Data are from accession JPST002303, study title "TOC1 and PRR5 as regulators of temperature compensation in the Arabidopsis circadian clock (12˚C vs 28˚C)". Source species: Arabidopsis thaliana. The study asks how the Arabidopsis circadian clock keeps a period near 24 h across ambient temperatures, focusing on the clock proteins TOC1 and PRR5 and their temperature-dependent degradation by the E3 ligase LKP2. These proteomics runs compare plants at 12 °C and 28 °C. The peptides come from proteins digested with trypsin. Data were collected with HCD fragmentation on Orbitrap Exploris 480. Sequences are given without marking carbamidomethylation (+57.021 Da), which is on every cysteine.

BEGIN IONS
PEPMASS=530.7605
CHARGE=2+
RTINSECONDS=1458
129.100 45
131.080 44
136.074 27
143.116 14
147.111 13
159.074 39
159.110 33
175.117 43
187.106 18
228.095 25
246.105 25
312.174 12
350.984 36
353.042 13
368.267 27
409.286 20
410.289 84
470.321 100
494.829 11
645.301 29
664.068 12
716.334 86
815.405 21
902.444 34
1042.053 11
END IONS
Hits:
#1 SASVADAFHR (prob. 99%)
Modifications: none | Theoretical neutral mass: 1059.5098 Da | Precursor mass error: -3.1 ppm | Bonds covered: 6 of 9 | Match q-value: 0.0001 | Observed mass: 1059.506 Da | Order taken from the database: S1-A2, D6-F8
Identified fragments: 175.117 -> y1, 312.174 -> y2, 645.301 -> y5, 716.334 -> y6, 815.405 -> y7, 902.444 -> y8, 159.074 -> b2, 246.105 -> b3, 228.095 -> b3-H2O, 131.080 -> a2, 159.110 -> SV-CO internal, 187.106 -> SV internal